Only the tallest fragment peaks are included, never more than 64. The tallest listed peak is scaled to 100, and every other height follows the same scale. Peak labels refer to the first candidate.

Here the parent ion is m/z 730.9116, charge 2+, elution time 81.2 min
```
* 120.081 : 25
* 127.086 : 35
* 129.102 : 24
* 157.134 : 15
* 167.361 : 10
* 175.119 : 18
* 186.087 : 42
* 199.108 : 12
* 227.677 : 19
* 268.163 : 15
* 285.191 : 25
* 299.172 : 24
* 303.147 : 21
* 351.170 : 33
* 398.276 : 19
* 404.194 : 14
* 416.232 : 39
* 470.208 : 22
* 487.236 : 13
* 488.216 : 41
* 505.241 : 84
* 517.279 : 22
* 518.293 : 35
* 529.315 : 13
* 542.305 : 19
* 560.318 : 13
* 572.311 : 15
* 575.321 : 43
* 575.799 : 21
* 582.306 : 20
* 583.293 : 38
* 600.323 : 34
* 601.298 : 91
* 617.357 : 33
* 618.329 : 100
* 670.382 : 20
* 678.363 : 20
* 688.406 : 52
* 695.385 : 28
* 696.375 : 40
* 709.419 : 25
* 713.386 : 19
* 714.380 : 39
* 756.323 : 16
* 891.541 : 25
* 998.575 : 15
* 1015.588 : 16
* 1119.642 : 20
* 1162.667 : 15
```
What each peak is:
- 175.12: y1 +R
- 518.29: y4 +TEL
- 617.36: y5 +V
- 1015.59: y8 +NK[+43.0058]L
- 1162.67: y9 +F
- 186.09: b2 +AN
- 299.17: b3 +L
- 120.08: immonium F
Putative peptide: ANLFNK[+43.0058]LVTELR
Posterior probability: 85%
Molecular formula: C65H109N19O19
Theoretical neutral mass: 1459.8147 Da
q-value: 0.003
Measured neutral mass: 1459.809 Da

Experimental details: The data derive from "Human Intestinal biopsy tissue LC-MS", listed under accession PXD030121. The sample originates from Homo sapiens. Recorded for this sample: material: colon biopsy tissue; clinical group: severe ulcerative colitis; treatment: none (no infliximab history). Digest: trypsin. Peptides were fragmented with HCD and the spectra were recorded on Orbitrap Exploris 480.